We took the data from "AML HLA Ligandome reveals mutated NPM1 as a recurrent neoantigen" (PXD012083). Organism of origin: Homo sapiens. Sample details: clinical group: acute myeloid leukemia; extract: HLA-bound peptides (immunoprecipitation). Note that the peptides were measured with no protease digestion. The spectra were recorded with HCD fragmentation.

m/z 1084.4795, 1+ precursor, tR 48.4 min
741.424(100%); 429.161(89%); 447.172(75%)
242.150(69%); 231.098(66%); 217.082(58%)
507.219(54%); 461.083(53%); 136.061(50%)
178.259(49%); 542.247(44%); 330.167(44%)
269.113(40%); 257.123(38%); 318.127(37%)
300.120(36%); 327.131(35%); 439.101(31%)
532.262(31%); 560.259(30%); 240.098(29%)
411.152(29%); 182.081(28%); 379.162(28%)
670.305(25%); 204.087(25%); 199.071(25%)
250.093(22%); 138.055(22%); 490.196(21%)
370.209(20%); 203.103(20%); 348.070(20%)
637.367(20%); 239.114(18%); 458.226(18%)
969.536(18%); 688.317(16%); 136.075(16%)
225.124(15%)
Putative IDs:
- TESELQQSY, 99%
Error: +0.2 ppm
Share of listed intensity explained: 47%
Backbone bonds with an ion: 7 of 8
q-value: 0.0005
From protein: Zinc finger ZZ-type and EF-hand domain-containing protein 1 (ZZEF1, O43149)
Location: 2571-2579
Protein's organism: Homo sapiens
Observed mass: 1083.472 Da
Order taken from the database: T1-E2
Annotated peaks: imm. Y at 136.075, y1 at 182.081, a2 at 203.103, b2 at 231.098, y2 at 269.113, b3 at 318.127, int SEL at 330.167, int LQQ at 370.209, y3-H2O at 379.162, b4-H2O at 429.161, b4 at 447.172, int SELQ at 458.226, y4-H2O at 507.219, a5 at 532.262, b5-H2O at 542.247, b5 at 560.259, b6-H2O at 670.305, b6 at 688.317